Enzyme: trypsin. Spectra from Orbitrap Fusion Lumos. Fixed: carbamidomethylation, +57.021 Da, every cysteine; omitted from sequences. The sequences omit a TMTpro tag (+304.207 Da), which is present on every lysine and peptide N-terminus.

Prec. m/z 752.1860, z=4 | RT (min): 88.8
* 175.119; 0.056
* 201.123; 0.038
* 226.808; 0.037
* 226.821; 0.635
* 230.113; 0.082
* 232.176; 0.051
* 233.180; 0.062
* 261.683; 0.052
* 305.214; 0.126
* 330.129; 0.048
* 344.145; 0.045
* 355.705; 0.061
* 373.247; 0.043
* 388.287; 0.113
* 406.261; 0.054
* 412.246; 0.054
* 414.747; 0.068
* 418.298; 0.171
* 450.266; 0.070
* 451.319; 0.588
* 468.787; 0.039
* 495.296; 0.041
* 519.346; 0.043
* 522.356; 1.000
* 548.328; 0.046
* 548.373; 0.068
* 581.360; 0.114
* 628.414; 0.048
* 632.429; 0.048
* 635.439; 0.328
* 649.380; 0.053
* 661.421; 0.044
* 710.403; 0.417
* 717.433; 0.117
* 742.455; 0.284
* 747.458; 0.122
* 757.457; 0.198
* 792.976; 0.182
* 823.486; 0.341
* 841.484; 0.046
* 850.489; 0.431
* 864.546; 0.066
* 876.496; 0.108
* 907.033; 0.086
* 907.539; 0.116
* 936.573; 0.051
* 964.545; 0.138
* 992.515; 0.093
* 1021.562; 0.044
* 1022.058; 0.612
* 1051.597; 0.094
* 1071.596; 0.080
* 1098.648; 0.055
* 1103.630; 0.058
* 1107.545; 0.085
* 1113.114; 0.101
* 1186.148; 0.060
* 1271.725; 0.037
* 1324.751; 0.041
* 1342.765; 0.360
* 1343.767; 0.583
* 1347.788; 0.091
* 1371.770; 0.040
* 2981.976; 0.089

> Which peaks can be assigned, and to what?
451.32 y1+, 522.36 y2+, 261.68 y2++, 635.44 y3+, 864.55 y5+, 418.30 b1+, 581.36 b2+, 710.40 b3+, 823.49 b4+, 936.57 b5+, 1051.60 b6+, 742.46 b7++, 792.98 b8++, 850.49 b9++, 907.03 b10++, 964.55 b11++, 1022.06 b12++, 1071.60 b13++, 1186.15 b15++, 841.48 b9-H2O++, 1113.11 b14-H2O++, 201.12 int(VT), 230.11 int(TQ), 330.13 int(DDV), 344.15 int(DID), 649.38 int(DKT), 661.42 int(LDK), 305.21 tag ion, 907.54 b10++ 13C

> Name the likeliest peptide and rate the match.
{"IYELLDKTDIDDVTQLAK": "99%"}
Another precursor seems to contribute: TLIDELNLLR, 2+, precursor 752.46. Ions: 175.12 y1+, 519.35 b2+, 628.41 y5+, 632.43 b3+, 747.46 b4+, 757.46 y6+, 876.50 b5+, 1098.65 y9+, 1103.63 b7+